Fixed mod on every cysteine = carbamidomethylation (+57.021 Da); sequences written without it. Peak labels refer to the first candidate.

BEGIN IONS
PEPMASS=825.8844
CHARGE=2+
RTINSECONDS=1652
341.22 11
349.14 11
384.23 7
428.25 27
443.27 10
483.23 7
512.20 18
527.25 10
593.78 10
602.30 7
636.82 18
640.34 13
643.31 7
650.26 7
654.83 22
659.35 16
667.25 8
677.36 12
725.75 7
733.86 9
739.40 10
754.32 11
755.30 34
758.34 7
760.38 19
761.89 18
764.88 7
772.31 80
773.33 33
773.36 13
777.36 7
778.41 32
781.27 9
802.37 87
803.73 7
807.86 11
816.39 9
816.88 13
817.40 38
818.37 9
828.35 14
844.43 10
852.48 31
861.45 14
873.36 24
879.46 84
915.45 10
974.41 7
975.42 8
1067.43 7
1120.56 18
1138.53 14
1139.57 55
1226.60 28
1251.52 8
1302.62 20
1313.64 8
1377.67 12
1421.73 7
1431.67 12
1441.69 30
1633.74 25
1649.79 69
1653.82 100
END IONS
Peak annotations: 349.14 [y3 +ENS]; 512.20 [y4 +Y]; 772.31 [y6 +PY]; 873.36 [y7 +T]; 974.41 [y8 +T]; 443.27 [b4]; 677.36 [b6 +SF]; 778.41 [b7 +T]; 879.46 [b8 +T]; 1139.57 [b10 +PY]; 1302.62 [b11 +Y]; 1431.67 [b12 +E]; 773.36 [b13++ +N]; 754.32 [y6-H2O]; 755.30 [y6-NH3]; 659.35 [b6-H2O]; 861.45 [b8-H2O]; 643.31 [b11-NH3++]; 816.88 [prec-H2O++]
Proposed sequence: SKQVSFTTPYYENS
Confidence: 99%
PTMs: none
Formula: C74H107N17O26
Intensity explained: 36%
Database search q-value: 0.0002
From protein: ABC transporter arginine-binding protein 1 (artJ, P30860)
Neutral mass: 1649.754 Da
Specificity: one end was not made by the enzyme

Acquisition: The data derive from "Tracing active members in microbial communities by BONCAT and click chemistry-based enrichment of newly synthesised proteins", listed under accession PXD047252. Species listed for the study: Saccharomyces cerevisiae and Escherichia coli str. K-12 substr. W3110. The sample: extract: newly synthesised protein eluate (amino acid-blocked streptavidin beads). Proteolytic enzyme: trypsin. Mass spectrometer: Bruker Daltonics timsTOF series.